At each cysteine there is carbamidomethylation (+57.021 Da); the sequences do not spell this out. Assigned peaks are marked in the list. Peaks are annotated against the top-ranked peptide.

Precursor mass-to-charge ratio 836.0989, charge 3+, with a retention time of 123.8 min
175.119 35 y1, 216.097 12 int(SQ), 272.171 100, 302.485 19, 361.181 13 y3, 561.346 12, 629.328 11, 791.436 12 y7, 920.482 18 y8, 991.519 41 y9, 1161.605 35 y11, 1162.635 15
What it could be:
1) VCNNM[Oxidation]VLAVSQIAVAEAFVLGER [90%]
Modified residues: oxidation on M5; Error: +1.2 ppm; Explained intensity: 51%; Bond coverage: 6 of 22; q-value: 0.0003

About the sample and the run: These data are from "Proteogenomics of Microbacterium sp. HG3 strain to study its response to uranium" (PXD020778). The sample under study is from Microbacterium sp. The sample: strain: HG3. Proteins were subjected to digestion with trypsin. Tandem mass spectra were obtained on Q Exactive HF.